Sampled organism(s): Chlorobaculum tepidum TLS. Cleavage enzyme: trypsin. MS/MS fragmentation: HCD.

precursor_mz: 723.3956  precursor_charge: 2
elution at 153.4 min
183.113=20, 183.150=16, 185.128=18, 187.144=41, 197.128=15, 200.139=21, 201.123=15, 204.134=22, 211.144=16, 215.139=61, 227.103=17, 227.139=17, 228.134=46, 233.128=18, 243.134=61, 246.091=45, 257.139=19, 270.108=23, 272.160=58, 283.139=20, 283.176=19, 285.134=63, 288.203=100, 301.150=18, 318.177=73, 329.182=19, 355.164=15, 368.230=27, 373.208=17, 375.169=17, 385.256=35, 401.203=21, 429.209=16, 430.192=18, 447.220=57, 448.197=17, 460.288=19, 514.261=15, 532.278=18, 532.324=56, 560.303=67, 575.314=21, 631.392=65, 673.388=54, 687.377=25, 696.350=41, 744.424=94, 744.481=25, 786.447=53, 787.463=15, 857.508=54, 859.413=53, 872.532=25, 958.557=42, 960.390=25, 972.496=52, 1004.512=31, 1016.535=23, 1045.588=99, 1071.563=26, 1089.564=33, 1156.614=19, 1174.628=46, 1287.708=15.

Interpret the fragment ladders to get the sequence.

Taking the precursor at m/z 723.3956 with its charge of 2+, we get a neutral mass of 1444.777 Da.

The y ladder begins at 19.018 (water plus a proton) and is read from the C-terminus:
y2 204.134: +185.116 = a gap that could be G + K
y3 318.177: +114.043 = N
y4 447.220: +129.043 = E
y5 560.303: +113.083 = L/I
y6 673.388: +113.085 = L/I
y7 744.424: +71.036 = A
y8 857.508: +113.084 = L/I
y9 958.557: +101.049 = T
y10 1045.588: +87.031 = S
y11 1174.628: +129.040 = E
y12 1287.708: +113.080 = L/I
Gap between the last y ion and the whole peptide (MH+): 158.08 = a gap that could be A + S, or G + T

Beginning at a proton (1.007), read the b ions from the N-terminus:
b? 272.160: +271.153 = a gap (residues unknown)
b? 401.203: +129.043 = E

Putting the steps together: <gap 158.08>LESTLALLEN<gap 185.116>. This is not a full sequence. L = Leu or Ile.

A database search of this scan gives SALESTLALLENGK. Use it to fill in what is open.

SA weighs 158.069, for the gap of 158.08.
GK weighs 185.116, for the gap of 185.116.
The whole peptide comes to 1444.777 Da, against 1444.777 measured.

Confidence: confident, 99%
Peak assignments:
204.13  y2
272.16  b3
301.15  y3-NH3
318.18  y3
373.21  a4
401.20  b4
429.21  y4-H2O
430.19  y4-NH3
447.22  y4
560.30  y5
673.39  y6
744.42  y7
857.51  y8
958.56  y9
1045.59  y10
1156.61  y11-H2O
1174.63  y11
1287.71  y12